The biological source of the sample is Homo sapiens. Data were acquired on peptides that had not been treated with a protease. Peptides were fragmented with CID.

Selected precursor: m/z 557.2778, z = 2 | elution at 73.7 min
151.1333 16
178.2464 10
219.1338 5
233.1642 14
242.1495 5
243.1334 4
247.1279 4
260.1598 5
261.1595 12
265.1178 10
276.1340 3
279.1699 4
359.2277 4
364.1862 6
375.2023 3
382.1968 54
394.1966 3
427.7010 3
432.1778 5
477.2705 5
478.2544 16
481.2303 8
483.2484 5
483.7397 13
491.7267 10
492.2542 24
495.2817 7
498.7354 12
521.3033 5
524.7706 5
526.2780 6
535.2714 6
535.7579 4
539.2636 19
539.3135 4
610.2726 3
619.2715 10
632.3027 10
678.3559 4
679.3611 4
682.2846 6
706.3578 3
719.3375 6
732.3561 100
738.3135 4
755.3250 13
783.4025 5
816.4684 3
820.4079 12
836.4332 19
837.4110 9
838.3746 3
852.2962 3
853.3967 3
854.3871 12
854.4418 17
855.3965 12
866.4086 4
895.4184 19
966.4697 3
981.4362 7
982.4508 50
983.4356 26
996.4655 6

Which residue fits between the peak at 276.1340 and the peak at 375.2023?
Observed difference: 99.0683. Matching residue: valine (V). Residue mass: 99.0684.

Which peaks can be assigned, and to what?
y2 +TV (219.13), y3 +Y (382.20), y4 +I (495.28), y8 (966.47), b2 +FQ (276.13), b3 +V (375.20), b5 +DE (619.27), b6 +I (732.36), b7 +Y (895.42), b8 +T (996.47), y3-H2O (364.19), y4-H2O (477.27), y7-H2O (820.41)

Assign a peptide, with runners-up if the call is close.
FQVDEIYTV
Posterior probability: 98%

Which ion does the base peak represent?
Identity of m/z 732.3561: b6 - the first 6 residues (FQVDEI), charge 1+.

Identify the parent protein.
GTP-binding protein 2 (GTPBP2, Q9BX10), residues 411 to 419.